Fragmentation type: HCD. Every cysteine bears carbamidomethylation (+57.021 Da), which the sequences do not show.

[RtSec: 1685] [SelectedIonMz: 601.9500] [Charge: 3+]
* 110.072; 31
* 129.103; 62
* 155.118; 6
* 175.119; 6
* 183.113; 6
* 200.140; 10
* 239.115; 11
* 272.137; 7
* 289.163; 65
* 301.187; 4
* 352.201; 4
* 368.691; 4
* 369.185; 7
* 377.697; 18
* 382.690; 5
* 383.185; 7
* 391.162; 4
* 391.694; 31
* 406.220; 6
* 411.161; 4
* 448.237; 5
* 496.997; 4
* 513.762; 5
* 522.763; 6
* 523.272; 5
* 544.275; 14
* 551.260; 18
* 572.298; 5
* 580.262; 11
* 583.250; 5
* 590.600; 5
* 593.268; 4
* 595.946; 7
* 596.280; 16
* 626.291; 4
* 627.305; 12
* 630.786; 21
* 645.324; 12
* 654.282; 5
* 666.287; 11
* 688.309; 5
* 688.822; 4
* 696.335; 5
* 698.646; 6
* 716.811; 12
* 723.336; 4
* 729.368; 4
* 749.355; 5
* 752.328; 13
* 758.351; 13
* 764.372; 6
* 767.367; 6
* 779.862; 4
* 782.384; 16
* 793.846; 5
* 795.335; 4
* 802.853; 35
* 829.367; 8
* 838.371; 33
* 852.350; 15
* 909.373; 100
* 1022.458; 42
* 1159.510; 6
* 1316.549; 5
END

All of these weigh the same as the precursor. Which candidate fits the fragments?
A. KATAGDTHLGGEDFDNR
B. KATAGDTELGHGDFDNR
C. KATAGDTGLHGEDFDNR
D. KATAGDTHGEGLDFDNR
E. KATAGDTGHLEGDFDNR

Final answer: A, KATAGDTHLGGEDFDNR. b and y ions matched to peaks: 22 for A, 17 for B, 19 for C, 20 for D and 18 for E.

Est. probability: 99%
Peak assignments:
y1 +R 175.119
y2 +N 289.163
y4 +FD 551.260
y5 +D 666.287
y6 +E 795.335
y7 +G 852.350
y8 +G 909.373
y9 +L 1022.458
y10 +H 1159.510
y10(2+) 580.262
y11(2+) +T 630.786
y13(2+) +GD 716.811
y14(2+) +A 752.328
y15(2+) +T 802.853
y16(2+) +A 838.371
b2 +KA 200.140
b3 +T 301.187
b6 +AGD 544.275
b7 +T 645.324
b8 +H 782.384
b8(2+) 391.694
b9(2+) +L 448.237
y2-17 272.137
y15-18(2+) 793.846
y16-18(2+) 829.367
b2-17 183.113
b8-18 764.372
b8-18(2+) 382.690
b8-17(2+) 383.185
parent-18(3+) 595.946
int(TH) 239.115
int(THL) 352.201
int(GDTH) 411.161
imm(H) 110.072